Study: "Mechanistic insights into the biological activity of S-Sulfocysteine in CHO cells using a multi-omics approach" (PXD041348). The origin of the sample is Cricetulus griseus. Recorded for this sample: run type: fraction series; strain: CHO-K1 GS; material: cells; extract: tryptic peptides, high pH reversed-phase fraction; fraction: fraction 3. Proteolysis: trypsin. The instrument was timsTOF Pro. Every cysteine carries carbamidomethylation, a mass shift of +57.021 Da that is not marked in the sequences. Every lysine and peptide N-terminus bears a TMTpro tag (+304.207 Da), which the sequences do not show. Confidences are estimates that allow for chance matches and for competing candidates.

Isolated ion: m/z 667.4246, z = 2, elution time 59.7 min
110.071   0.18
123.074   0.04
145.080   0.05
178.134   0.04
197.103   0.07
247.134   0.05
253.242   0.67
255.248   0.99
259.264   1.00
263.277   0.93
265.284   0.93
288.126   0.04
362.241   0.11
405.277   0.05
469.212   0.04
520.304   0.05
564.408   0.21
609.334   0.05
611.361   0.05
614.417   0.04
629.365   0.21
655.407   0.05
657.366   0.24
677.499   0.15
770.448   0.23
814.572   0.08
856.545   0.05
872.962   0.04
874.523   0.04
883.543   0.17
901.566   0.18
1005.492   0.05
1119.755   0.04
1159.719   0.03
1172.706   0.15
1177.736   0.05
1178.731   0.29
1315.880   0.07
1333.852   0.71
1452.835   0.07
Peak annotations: 564.408 is y2 +LK | 677.499 is y3 +I | 901.566 is y5 +SH | 362.241 is b1 +G | 520.304 is b3 +AS | 657.366 is b4 +H | 770.448 is b5 +I | 883.543 is b6 +L | 405.277 is a2 | 1333.852 is precursor | 110.071 is immonium H
Call: GASHILK
Assignment confidence: strong, 90%
Other candidates: GASHIIK - very weak, 10%
Calculated mass: 1332.8375 Da; Precursor error: -2.1 ppm; Matched intensity: 27%; Bond coverage: 6 of 6; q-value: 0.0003; Observed mass: 1332.835 Da